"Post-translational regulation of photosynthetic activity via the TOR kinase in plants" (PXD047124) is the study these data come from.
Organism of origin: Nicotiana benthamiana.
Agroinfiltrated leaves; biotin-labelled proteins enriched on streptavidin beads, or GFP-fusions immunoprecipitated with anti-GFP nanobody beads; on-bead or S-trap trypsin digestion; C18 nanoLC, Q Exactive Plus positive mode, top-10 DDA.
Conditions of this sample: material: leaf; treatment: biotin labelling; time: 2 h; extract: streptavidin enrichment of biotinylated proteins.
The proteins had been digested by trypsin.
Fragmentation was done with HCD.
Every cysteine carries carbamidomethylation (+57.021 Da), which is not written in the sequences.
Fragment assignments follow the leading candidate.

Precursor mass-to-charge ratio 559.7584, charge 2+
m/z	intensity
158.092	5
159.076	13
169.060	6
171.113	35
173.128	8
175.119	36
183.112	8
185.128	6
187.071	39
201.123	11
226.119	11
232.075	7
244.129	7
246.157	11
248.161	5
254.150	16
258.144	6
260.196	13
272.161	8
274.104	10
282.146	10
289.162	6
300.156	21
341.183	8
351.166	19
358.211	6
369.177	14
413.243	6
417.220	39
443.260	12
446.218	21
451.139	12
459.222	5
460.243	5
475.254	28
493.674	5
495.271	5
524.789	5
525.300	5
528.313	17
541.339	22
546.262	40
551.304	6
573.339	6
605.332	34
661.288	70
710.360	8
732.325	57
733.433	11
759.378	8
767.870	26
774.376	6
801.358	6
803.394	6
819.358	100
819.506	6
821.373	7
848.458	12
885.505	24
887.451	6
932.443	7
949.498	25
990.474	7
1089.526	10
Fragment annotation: 175.119 -> y_1+ +R, 289.162 -> y_2+ +N, 417.220 -> y_4+ +GA, 546.262 -> y_5+ +E, 661.288 -> y_6+ +D, 732.325 -> y_7+ +A, 819.358 -> y_8+ +S, 932.443 -> y_9+ +L, 187.071 -> b_2+ +EG, 300.156 -> b_3+ +L, 158.092 -> y_1-NH3+, 801.358 -> y_8-H2O+, 169.060 -> b_2-H2O+, 282.146 -> b_3-H2O+, 369.177 -> b_4-H2O+, 159.076 -> a_2+, 272.161 -> a_3+, 171.113 -> internal GL, 173.128 -> internal LS-CO, 183.112 -> internal LS-H2O, 201.123 -> internal LS, 258.144 -> internal GLS, 274.104 -> internal SAD
Assignment: EGLSADEGANR
Reliability: confident, 99%
Lower-ranked matches: n/a
Formula: C43H71N15O20 | Monoisotopic mass: 1117.5000 Da | Error: +2.0 ppm | Explained intensity: 54% | Cleavages seen: 8 of 10 | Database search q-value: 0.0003 | Measured neutral mass: 1117.502 Da